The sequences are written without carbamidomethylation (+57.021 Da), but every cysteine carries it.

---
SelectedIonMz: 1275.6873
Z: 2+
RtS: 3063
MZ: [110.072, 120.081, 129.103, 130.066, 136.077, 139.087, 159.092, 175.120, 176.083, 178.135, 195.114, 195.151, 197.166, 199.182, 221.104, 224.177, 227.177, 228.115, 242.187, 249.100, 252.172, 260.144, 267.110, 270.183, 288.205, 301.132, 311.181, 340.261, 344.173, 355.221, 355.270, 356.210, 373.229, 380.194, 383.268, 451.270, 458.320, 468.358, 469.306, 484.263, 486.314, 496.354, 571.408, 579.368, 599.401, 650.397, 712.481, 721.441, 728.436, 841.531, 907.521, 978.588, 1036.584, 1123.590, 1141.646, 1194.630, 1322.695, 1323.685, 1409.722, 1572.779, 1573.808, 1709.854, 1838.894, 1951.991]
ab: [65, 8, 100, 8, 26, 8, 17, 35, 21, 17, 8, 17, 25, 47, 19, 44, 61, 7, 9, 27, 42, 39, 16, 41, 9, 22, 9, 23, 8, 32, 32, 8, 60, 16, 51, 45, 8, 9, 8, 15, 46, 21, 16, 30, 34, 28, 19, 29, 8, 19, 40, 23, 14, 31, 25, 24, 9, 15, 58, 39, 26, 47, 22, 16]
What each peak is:
ion	m/z
y(1)	175.120
y(2)	288.205
y(3)	451.270
y(4)	579.368
y(5)	650.397
y(6)	721.441
y(7)	907.521
y(9)	1123.590
y(10)	1194.630
y(11)	1322.695
y(12)	1409.722
y(13)	1572.779
y(14)	1709.854
y(15)	1838.894
y(16)	1951.991
b(2)	260.144
b(3)	373.229
b(4)	486.314
b(5)	599.401
b(6)	712.481
b(7)	841.531
b(8)	978.588
b(9)	1141.646
b(3)-18	355.221
a(4)	458.320
int(LI-28)	199.182
int(LI)	227.177
int(KL)	242.187
int(EH-18)	249.100
int(EH)	267.110
int(HY)	301.132
int(LII)	340.261
int(KLI)	355.270
int(LEH)	380.194
int(KLII)	468.358
int(IILE)	469.306
H immonium	110.072
Y immonium	136.077
W immonium	159.092
Likeliest peptide: MKLIILEHYSQASEWAAKYIR [99%]
Protein match: Glucosamine-6-phosphate deaminase 1 (GNPDA1, P46926)
Residues: 1-21
Protein's organism: Homo sapiens
Precursor neutral mass: 2549.360 Da
Residues whose order the peaks leave open: M1-K2, S13-E14

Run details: Taxonomy: Homo sapiens. Digestion enzyme: trypsin. Ion dissociation was performed by HCD.